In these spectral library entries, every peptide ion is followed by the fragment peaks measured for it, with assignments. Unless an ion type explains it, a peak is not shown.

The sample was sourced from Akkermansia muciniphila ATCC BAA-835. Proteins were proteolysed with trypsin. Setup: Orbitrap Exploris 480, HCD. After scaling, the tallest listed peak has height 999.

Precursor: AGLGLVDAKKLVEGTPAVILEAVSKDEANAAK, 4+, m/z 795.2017
| 129.102 | 463 | y1-H2O,
| 147.113 | 228 | y1,
| 299.171 | 520 | b4,
| 384.260 | 669 | a5,
| 412.253 | 364 | b5,
| 511.324 | 201 | b6,
| 575.986 | 268 | y17 3+,
| 790.945 | 335 | precursor-NH3 4+,
| 791.195 | 321 | precursor-NH3 4+ isotope,
| 846.433 | 246 | y8,
| 860.507 | 388 | b18 2+,
| 863.475 | 999 | y17 2+,
| 889.827 | 291 | y26 3+,
| 890.160 | 605 | y26 3+ isotope,
| 922.849 | 509 | y27 3+,
| 933.466 | 654 | y9,
| 942.512 | 568 | y19 2+,
| 979.552 | 379 | y29 3+,
| 979.885 | 952 | y29 3+ isotope,
| 1007.032 | 471 | y20 2+,
| 1032.529 | 295 | y10,
| 1056.574 | 250 | y21 2+,
| 1103.572 | 306 | y11,
| 1113.109 | 210 | y22 2+,
| 1232.614 | 338 | y12,
| 1345.697 | 274 | y13
ID confidence: 99%